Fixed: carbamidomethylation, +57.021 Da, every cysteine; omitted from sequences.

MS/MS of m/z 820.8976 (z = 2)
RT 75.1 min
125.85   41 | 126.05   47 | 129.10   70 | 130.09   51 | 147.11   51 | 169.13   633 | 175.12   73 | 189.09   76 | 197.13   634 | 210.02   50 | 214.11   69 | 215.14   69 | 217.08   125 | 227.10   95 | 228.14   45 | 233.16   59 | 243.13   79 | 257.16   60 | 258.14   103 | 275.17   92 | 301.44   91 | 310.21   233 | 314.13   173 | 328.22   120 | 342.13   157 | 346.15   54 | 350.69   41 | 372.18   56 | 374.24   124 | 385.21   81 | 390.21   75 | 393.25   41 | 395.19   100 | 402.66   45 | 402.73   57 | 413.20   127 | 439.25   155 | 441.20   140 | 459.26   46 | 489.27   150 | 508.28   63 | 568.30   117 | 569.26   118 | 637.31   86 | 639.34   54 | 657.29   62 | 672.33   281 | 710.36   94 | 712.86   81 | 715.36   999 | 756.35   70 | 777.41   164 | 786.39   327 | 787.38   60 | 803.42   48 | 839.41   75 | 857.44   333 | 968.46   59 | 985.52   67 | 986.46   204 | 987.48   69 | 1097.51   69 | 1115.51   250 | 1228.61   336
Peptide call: SEPVLEEAAPEDVQK
Chance of being right: 0.90
Mass error: -8.2 ppm | Share of listed intensity explained: 78% | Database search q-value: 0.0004 | Precursor neutral mass: 1639.781 Da
Peak annotations: 129.10 = y1-18, 130.09 = y1-17, 147.11 = y1, 169.13 = int. PV-28, 189.09 = a2, 197.13 = int. PV, 215.14 = int. LE-28, 217.08 = b2, 227.10 = int. EP, 228.14 = int. VQ, 243.13 = int. LE, 257.16 = y2-18, 258.14 = y2-17, 275.17 = y2, 310.21 = int. PVL, 314.13 = b3, 342.13 = int. PED, 374.24 = y3, 385.21 = a4, 395.19 = b4-18, 413.20 = b4, 439.25 = int. EPVL, 441.20 = int. PEDV, 489.27 = y4, 508.28 = b5-18, 568.30 = int. PVLEE, 569.26 = int. PEDVQ, 637.31 = b6-18, 639.34 = int. PVLEEA, 712.86 = y13^2, 715.36 = y6, 786.39 = y7, 839.41 = y8-18, 857.44 = y8, 968.46 = y9-18, 986.46 = y9, 1097.51 = y10-18, 1115.51 = y10, 1228.61 = y11

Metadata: The biological material was derived from Sus scrofa domesticus. The enzyme used for digestion was trypsin. Tandem mass spectra were obtained on Q Exactive HF by means of HCD fragmentation.